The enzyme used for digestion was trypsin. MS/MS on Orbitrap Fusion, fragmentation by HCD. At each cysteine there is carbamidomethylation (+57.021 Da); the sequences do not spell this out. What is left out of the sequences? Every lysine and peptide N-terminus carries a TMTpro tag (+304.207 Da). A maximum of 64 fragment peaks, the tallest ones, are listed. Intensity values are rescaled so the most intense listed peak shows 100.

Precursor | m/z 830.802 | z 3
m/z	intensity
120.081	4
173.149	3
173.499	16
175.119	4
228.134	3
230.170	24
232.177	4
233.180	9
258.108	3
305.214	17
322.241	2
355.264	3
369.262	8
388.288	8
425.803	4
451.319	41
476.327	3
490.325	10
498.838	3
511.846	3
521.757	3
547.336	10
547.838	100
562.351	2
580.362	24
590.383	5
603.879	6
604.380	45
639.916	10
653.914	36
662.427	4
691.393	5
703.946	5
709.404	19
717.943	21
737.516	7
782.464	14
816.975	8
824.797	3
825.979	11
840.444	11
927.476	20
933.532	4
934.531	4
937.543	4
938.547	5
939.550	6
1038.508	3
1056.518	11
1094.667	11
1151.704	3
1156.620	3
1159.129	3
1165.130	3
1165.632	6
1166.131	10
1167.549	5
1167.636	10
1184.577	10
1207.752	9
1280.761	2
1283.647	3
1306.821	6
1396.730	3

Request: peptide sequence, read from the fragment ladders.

With m/z 830.802 and charge 3+, the precursor has a neutral mass of 2489.384 Da.

y series, read from the C-terminus, beginning at water plus a proton (19.018):
y1 451.319: +432.301 = K(+304.21)
y2 580.362: +129.043 = E
y3 709.404: +129.042 = E
y4 840.444: +131.040 = M
y5 927.476: +87.032 = S
y6 1056.518: +129.042 = E
y7 1184.577: +128.059 = Q
y8 1283.647: +99.070 = V
y9 1396.730: +113.083 = L/I
Last y ion to MH+: 1093.66 = a gap, not read here

b series, N-terminal end first, starting from the mass of a proton (1.007):
b1 737.516: +736.509 = K(+304.21) with the terminal +304.21
b? 1094.667: +357.151 = a gap, not read here
b? 1207.752: +113.085 = L/I
b? 1306.821: +99.069 = V

What the steps support is K[357.151]LVQESMEEK; they leave the rest open. Leu and Ile weigh the same, so both are written L.

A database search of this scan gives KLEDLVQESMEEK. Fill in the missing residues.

Gap 357.151 -> LED (357.154)
Calculated mass 2489.387 Da; observed 2489.384 Da.

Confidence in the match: confident
Ions assigned: y1 = 451.319 | y2 = 580.362 | y3 = 709.404 | y4 = 840.444 | y5 = 927.476 | y6 = 1056.518 | y7 = 1184.577 | y8 = 1283.647 | y9 = 1396.730 | b1 = 737.516 | b1++ = 369.262 | b2++ = 425.803 | b3++ = 490.325 | b4 = 1094.667 | b4++ = 547.838 | b5 = 1207.752 | b5++ = 604.380 | b6 = 1306.821 | b6++ = 653.914 | b7++ = 717.943 | b8++ = 782.464 | b9++ = 825.979 | y2-H2O = 562.351 | y3-H2O = 691.393 | y6-H2O = 1038.508 | y7-NH3 = 1167.549 | b9-H2O++ = 816.975 | precursor-H2O+++ = 824.797 | int(VQ) = 228.134 | int(QE) = 258.108 | whole tag = 305.214